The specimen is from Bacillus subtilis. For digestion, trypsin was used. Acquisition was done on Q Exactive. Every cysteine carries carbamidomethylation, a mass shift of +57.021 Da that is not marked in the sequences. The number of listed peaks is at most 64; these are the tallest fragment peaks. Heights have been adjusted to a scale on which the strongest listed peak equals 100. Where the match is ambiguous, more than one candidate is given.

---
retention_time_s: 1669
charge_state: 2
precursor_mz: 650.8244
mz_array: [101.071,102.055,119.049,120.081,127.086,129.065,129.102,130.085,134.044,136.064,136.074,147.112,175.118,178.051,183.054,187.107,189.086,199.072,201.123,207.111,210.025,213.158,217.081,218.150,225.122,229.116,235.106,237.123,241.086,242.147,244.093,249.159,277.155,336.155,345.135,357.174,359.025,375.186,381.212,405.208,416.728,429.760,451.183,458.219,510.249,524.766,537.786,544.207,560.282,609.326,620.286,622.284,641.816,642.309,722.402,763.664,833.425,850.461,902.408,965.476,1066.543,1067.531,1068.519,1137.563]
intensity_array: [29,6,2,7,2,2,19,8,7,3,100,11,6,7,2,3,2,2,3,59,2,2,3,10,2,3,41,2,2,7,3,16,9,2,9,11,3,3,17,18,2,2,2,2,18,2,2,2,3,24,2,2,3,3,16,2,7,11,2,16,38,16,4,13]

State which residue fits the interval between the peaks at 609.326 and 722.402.
Taking the difference yields 113.076, in agreement with leucine or isoleucine (L/I), residue mass 113.084.

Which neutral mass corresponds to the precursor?
First m/z − 1.00728, then × 2: 1299.634 Da.

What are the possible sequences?
YATDQIVEYAK - 99%

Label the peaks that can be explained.
Imm-Q	101.07
Imm-E	102.06
y1-H2O+	129.10
y1-NH3+	130.09
Imm-Y	136.07
y1+	147.11
int TD-CO	189.09
int TD-H2O	199.07
y2-NH3+	201.12
a2+	207.11
int IV	213.16
int TD	217.08
y2+	218.15
int VE	229.12
b2+	235.11
int QI	242.15
int DQ	244.09
b3+	336.16
int DQI	357.17
y3+	381.21
y7-H2O++	416.73
b4+	451.18
y4+	510.25
y9-H2O++	524.77
y10-H2O++	560.28
y5+	609.33
prec-H2O++	641.82
prec-NH3++	642.31
y6+	722.40
y7-NH3+	833.43
y7+	850.46
b8-H2O+	902.41
y8+	965.48
y9+	1066.54
y10+	1137.56

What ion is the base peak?
m/z 136.074 = Imm-Y; the immonium ion of tyrosine.

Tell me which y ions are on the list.
y1, y2, y3, y4, y5, y6, y7, y8, y9 and y10.

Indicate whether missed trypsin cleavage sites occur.
Missed cleavages: none.